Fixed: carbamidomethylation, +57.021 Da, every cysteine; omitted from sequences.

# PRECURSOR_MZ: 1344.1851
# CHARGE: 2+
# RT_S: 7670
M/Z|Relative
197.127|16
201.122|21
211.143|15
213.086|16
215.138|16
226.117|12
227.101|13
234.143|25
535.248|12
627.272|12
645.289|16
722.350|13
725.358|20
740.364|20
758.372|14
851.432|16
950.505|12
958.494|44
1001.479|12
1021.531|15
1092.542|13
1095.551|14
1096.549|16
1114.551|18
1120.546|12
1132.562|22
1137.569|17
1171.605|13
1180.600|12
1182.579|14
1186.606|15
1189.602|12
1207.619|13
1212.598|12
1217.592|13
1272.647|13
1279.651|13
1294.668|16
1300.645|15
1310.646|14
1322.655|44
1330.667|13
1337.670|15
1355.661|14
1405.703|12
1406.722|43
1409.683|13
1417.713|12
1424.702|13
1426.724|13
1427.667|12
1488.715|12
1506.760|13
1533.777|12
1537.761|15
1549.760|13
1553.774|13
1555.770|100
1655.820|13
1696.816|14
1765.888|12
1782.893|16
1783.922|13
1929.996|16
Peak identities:
234.143: y2+
535.248: y4+
958.494: y9+
1095.551: y10+
1182.579: y11+
1555.770: y14+
1782.893: y16+
1929.996: y17+
1279.651: y22++
645.289: b5+
758.372: b6+
1132.562: b9+
1537.761: y14-H2O+
1765.888: y16-NH3+
627.272: b5-H2O+
740.364: b6-H2O+
1001.479: b8-H2O+
1114.551: b9-H2O+
1212.598: b10-NH3+
1488.715: b12-NH3+
215.138: a2+
1096.549: y10+ isotope
Peptide candidates: {"ELWDTLFNIPLYSHPGVVAWN(deam)SK": "85%"}
Modified residues: deamidation on N21; Theoretical neutral mass: 2686.3431 Da; Precursor mass error: +4.7 ppm; Share of listed intensity explained: 41%; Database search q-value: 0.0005; Measured neutral mass: 2686.356 Da

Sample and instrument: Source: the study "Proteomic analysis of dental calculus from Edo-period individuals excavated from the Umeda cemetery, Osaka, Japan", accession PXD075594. Conditions of this sample: organism: Homo sapiens; material: dental calculus (archaeological). Peptides were produced with trypsin as the protease. Instrument: Q Exactive Plus, HCD.